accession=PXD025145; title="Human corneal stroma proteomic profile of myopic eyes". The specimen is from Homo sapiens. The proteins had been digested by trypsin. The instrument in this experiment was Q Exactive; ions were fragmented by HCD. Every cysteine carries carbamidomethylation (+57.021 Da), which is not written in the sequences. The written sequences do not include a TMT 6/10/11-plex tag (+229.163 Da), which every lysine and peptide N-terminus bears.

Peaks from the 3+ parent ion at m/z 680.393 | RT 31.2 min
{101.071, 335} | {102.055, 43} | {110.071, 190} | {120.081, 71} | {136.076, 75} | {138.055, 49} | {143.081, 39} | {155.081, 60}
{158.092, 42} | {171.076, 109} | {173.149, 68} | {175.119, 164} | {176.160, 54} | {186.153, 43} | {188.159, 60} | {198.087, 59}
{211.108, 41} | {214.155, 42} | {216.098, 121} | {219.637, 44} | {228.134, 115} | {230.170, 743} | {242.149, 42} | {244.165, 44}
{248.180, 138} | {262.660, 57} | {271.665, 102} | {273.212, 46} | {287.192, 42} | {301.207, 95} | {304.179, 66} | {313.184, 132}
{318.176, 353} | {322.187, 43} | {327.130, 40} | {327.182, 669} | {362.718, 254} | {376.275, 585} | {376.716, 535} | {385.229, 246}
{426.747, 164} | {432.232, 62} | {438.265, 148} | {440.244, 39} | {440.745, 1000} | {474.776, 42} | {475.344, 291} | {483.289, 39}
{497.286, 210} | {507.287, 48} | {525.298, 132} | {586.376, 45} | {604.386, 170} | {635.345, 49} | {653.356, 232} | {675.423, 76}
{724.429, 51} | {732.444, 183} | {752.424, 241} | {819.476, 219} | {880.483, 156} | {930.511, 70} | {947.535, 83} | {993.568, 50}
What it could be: {"AHSQVQLVQSGAEVK": "firm, 99%"}
Theoretical neutral mass: 2038.1577 Da; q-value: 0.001; Precursor neutral mass: 2038.157 Da; Cleavage: one end was not made by the enzyme; Stretches of unproven order: none
Peak assignments:
immonium Q	101.071
immonium E	102.055
immonium H	110.071
int SQ-H2O	198.087
int QL-CO	214.155
int SQ	216.098
b2^2	219.637
int QV	228.134
whole tag	230.170
int QL	242.149
a1	273.212
b1	301.207
b4-H2O^2	318.176
b4^2	327.182
y1	376.275
b5^2	376.716
b6-NH3^2	432.232
b2	438.265
b6^2	440.745
y2	475.344
b7^2	497.286
b3-H2O	507.287
b3	525.298
y3-H2O	586.376
y3	604.386
b4-H2O	635.345
b4	653.356
y4	675.423
a5	724.429
y5	732.444
b5	752.424
y6	819.476
b6	880.483
y7-NH3	930.511
y7	947.535
b7	993.568